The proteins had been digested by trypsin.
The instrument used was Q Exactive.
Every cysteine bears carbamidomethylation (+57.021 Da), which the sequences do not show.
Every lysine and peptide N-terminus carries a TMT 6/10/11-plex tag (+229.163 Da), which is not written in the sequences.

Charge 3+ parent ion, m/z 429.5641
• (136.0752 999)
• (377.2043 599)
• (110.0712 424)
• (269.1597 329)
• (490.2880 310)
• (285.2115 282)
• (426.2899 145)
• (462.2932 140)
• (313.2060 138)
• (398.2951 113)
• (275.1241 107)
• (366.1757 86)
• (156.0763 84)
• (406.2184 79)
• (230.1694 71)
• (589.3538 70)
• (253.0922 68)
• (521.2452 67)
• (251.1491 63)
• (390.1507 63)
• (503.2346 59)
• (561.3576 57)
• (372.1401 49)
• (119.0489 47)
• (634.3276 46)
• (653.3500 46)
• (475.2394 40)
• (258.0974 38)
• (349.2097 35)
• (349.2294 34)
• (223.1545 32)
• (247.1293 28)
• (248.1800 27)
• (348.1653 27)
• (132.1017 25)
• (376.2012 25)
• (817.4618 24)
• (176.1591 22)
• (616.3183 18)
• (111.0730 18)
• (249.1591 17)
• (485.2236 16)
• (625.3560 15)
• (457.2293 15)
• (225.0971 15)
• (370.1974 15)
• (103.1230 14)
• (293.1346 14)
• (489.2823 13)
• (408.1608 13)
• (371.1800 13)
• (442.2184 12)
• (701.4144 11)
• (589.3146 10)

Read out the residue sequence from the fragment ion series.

Precursor m/z 429.5641 at 3+ works out to 1285.670 Da neutral mass.

With water plus a proton (19.018) as the starting point, the y ladder from the C-terminus reads:
y1 132.1017: +113.0839 = L/I
y2 269.1597: +137.0580 = H
y3 406.2184: +137.0587 = H
y4 521.2452: +115.0268 = D
y5 634.3276: +113.0824 = L/I
Subtracting the last y ion from MH+: 652.35 = a gap, left open

b ladder (N-terminus first), start = proton (1.007):
b1 377.2043: +376.1970 = M(+15.99) with the terminal +229.16
b2 490.2880: +113.0837 = L/I
b3 653.3500: +163.0620 = Y

matched_peptide = M(+15.99)LYLDHHL; calculated_mass = 1285.669 Da. These steps cannot tell L from I.

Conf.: high, 99%
Fragment assignments: 110.0712 [imm. H] | 111.0730 [imm. H isotope] | 132.1017 [y1] | 136.0752 [imm. Y] | 225.0971 [DH-CO internal] | 230.1694 [whole tag] | 247.1293 [HH-CO internal] | 251.1491 [y2-H2O] | 253.0922 [DH internal] | 269.1597 [y2] | 275.1241 [HH internal] | 349.2097 [a1] | 366.1757 [LDH internal] | 377.2043 [b1] | 390.1507 [DHH internal] | 406.2184 [y3] | 426.2899 [b2-CH4SO] | 462.2932 [a2] | 490.2880 [b2] | 503.2346 [y4-H2O] | 521.2452 [y4] | 589.3538 [b3-CH4SO] | 616.3183 [y5-H2O] | 625.3560 [a3] | 634.3276 [y5] | 653.3500 [b3] | 817.4618 [b5-CH4SO]